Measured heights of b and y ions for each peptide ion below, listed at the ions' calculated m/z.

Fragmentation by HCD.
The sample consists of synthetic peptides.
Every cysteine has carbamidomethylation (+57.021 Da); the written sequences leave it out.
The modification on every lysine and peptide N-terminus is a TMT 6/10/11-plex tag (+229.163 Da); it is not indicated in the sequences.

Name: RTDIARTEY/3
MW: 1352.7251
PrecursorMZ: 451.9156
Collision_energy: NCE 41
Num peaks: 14
182.081 200 y1
193.639 90 b1(2+)
244.163 20 b2(2+)
301.677 999 b3(2+)
358.219 90 b4(2+)
393.737 150 b5(2+)
568.273 40 y4
602.346 90 b3
639.310 260 y5
715.430 50 b4
752.394 220 y6
786.467 50 b5
867.421 50 y7
968.468 60 y8

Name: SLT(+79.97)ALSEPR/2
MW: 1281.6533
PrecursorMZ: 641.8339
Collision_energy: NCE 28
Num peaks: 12
175.119 60 y1
272.172 999 y2
317.202 30 b1
401.214 40 y3
430.286 60 b2
488.246 80 y4
611.300 40 b3
672.367 280 y6
682.337 20 b4
795.422 80 b5
882.453 10 b6
1011.496 110 b7

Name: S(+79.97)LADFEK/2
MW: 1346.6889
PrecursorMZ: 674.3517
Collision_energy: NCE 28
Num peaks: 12
376.276 559 y1
397.169 500 b1
505.318 170 y2
510.253 50 b2
581.290 170 b3
652.387 999 y3
696.317 410 b4
767.414 250 y4
838.451 290 y5
843.385 50 b5
951.535 260 y6
972.428 70 b6

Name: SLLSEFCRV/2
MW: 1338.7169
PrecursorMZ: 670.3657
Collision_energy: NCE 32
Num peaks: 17
118.086 30 y1
274.187 120 y2
317.202 569 b1
399.184 20 y6(2+)
430.286 519 b2
434.218 70 y3
543.370 559 b3
581.286 569 y4
611.826 999 b8(2+)
630.402 270 b4
710.329 90 y5
759.445 819 b5
797.361 260 y6
906.513 320 b6
910.445 220 y7
1023.529 180 y8
1066.544 110 b7

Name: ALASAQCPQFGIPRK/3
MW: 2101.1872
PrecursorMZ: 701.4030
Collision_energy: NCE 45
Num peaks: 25
301.207 999 b1
315.218 73 y3(2+)
376.276 999 y1
400.271 24 y5(2+)
414.291 695 b2
473.805 37 y6(2+)
485.328 707 b3
572.361 950 b4
586.361 183 y8(2+)
629.430 280 y3
643.398 548 b5
666.376 37 y9(2+)
742.514 24 y4
771.456 500 b6
799.535 146 y5
931.487 207 b7
946.604 134 y6
1074.662 61 y7
1156.598 37 b9
1171.715 439 y8
1331.745 146 y9
1360.688 24 b11
1459.804 37 y10
1530.841 37 y11
1617.873 37 y12

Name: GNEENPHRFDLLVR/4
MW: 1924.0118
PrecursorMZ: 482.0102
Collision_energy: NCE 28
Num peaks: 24
175.119 70 y1
274.187 50 y2
287.192 30 b1
352.542 50 y8(3+)
384.893 999 y9(3+)
387.271 70 y3
388.530 20 b8(3+)
401.235 250 b2
422.907 70 y10(3+)
459.780 120 y7(2+)
465.921 40 y11(3+)
475.895 170 b10(3+)
500.355 140 y4
513.590 20 b11(3+)
528.309 250 y8(2+)
530.277 410 b3
576.835 889 y9(2+)
615.382 10 y5
633.857 260 y10(2+)
659.320 180 b4
698.378 30 y11(2+)
713.339 10 b10(2+)
769.881 10 b11(2+)
773.363 80 b5

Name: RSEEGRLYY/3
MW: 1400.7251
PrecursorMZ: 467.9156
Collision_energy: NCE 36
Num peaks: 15
182.081 999 y1
193.639 381 b1(2+)
237.155 143 b2(2+)
301.677 333 b3(2+)
345.145 286 y2
366.198 286 b4(2+)
394.709 333 b5(2+)
472.759 238 b6(2+)
529.301 48 b7(2+)
671.351 666 y5
731.389 48 b4
788.410 143 b5
800.394 428 y6
929.436 143 y7
1016.468 238 y8

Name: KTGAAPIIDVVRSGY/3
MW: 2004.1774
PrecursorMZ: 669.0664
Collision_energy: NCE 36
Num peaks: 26
182.081 110 y1
239.103 60 y2
294.218 60 b1(2+)
326.135 30 y3
344.742 50 b2(2+)
373.252 240 b3(2+)
408.771 659 b4(2+)
444.289 999 b5(2+)
482.236 50 y4
492.816 220 b6(2+)
549.358 440 b7(2+)
559.814 60 y10(2+)
581.304 60 y5
587.428 40 b1
605.900 130 b8(2+)
663.413 789 b9(2+)
680.373 539 y6
712.948 140 b10(2+)
745.497 30 b3
795.400 310 y7
816.534 190 b4
887.571 220 b5
908.484 290 y8
1021.568 90 y9
1118.620 240 y10
1418.764 30 y14

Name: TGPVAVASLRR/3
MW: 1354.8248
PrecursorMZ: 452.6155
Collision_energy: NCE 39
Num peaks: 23
175.119 579 y1
222.656 20 y3(2+)
266.172 50 y4(2+)
301.690 100 y5(2+)
331.220 100 y2
351.224 120 y6(2+)
386.743 90 y7(2+)
388.239 999 b2
444.304 30 y3
484.804 70 y9(2+)
485.292 70 b3
513.313 210 y10(2+)
531.336 120 y4
584.361 569 b4
591.364 110 b10(2+)
602.373 210 y5
655.398 539 b5
701.442 70 y6
754.466 60 b6
772.479 60 y7
825.503 20 b7
912.535 10 b8
1025.621 10 y10

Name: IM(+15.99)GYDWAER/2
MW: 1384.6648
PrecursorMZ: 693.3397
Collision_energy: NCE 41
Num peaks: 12
175.119 839 y1
304.162 60 y2
343.254 300 b1
375.199 80 y3
490.290 30 b2
547.311 20 b3
561.278 999 y4
676.305 70 y5
710.374 20 b4
825.401 110 b5
839.368 30 y6
896.390 130 y7

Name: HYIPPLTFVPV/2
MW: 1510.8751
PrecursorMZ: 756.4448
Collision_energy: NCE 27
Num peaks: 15
215.139 999 y2
314.207 50 y3
367.229 20 b1
419.245 20 b5(2+)
475.787 80 b6(2+)
526.311 330 b7(2+)
530.292 50 b2
599.845 220 b8(2+)
643.377 679 b3
649.379 140 b9(2+)
869.513 30 y8
950.566 60 b6
1051.614 70 b7
1198.682 110 b8
1297.751 460 b9

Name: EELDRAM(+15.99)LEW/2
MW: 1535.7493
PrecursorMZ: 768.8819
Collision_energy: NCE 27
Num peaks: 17
205.097 90 y1
334.140 30 y2
359.213 120 b1
436.737 60 b5(2+)
472.256 30 b6(2+)
488.255 160 b2
545.774 80 b7(2+)
601.339 70 b3
602.316 100 b8(2+)
666.837 999 b9(2+)
716.366 619 b4
821.397 300 y6
872.468 60 b5
943.505 40 b6
1049.508 90 y8
1178.551 100 y9
1332.667 30 b9

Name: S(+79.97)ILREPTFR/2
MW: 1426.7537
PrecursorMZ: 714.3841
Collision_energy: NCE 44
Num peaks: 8
175.119 999 y1
322.187 110 y2
397.169 30 b1
423.235 20 y3
503.270 210 b6(2+)
520.288 549 y4
649.330 100 y5
805.432 20 y6

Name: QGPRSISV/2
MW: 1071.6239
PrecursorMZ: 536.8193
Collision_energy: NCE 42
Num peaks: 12
118.086 263 y1
205.118 736 y2
334.706 999 b4(2+)
358.229 789 b1
378.222 579 b5(2+)
415.250 789 b2
434.764 263 b6(2+)
478.280 789 b7(2+)
512.303 105 b3
658.388 158 y6
715.410 579 y7
755.436 105 b5